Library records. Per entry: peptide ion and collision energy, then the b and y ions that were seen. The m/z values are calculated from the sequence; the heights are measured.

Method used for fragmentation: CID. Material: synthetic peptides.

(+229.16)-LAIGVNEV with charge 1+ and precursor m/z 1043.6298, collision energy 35
343.254 49 b1
361.172 3 y3
414.291 85 b2
517.262 2 y5
527.375 100 b3
584.397 87 b4
630.346 5 y6
683.465 75 b5
701.383 13 y7
797.508 34 b6
926.551 39 b7

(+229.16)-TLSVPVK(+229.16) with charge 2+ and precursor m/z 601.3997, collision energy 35
331.218 14 b1
376.276 21 y1
444.302 15 b2
475.344 3 y2
531.334 36 b3
572.397 100 y3
630.402 37 b4
671.465 12 y4
727.455 2 b5
758.497 17 y5
826.524 8 b6
871.581 13 y6

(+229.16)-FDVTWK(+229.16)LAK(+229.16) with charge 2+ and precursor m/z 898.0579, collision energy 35
376.276 37 y1
377.239 14 b1
447.313 21 y2
459.331 3 y4^2
492.266 68 b2
552.371 11 y5^2
560.397 22 y3
591.334 18 b3
602.895 9 y6^2
618.363 16 b6^2
652.429 100 y7^2
674.905 24 b7^2
692.382 18 b4
709.942 22 y8^2
878.461 13 b5
917.655 25 y4
1103.734 20 y5
1204.782 34 y6
1235.719 33 b6
1303.850 52 y7
1348.803 27 b7
1418.877 21 y8
1419.840 40 b8

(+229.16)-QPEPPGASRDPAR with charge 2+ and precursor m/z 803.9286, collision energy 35
343.209 70 y3
358.229 11 b1
386.707 3 y7^2
455.282 1 b2
458.236 3 y4
512.270 7 y10^2
584.324 50 b3
614.337 6 y5
625.318 5 y12^2
632.828 15 b10^2
681.377 8 b4
701.369 2 y6
716.873 10 b12^2
772.406 33 y7
906.488 3 b7
1023.533 47 y10
1149.621 7 b9
1249.628 8 y12
1264.648 100 b10
1361.701 1 b11
1432.738 3 b12

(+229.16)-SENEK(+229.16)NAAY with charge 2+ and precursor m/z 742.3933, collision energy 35
317.202 4 b1
446.245 13 b2
523.798 12 b5^2
560.288 6 b3
580.819 55 b6^2
616.338 100 b7^2
651.856 76 b8^2
689.330 17 b4
795.456 16 y5
924.499 4 y6
1038.542 13 y7
1046.588 2 b5
1167.584 4 y8

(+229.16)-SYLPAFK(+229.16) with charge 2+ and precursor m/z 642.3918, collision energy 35
317.202 9 b1
376.276 11 y1
480.266 33 b2
523.344 11 y2
593.350 72 b3
594.381 24 y3
690.402 3 b4
691.434 100 y4
761.440 5 b5
804.518 15 y5
908.508 7 b6
967.581 9 y6

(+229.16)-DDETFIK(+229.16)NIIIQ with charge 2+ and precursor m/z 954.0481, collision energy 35
345.197 3 b1
460.224 7 b2
589.267 3 b3
654.366 7 b7^2
690.314 2 b4
711.387 26 b8^2
767.930 57 b9^2
824.472 100 b10^2
837.383 7 b5
881.014 95 b11^2
1070.714 2 y7
1217.782 1 y8
1307.725 2 b7
1318.830 2 y9
1447.872 3 y10
1534.852 1 b9
1562.899 1 y11
1647.936 1 b10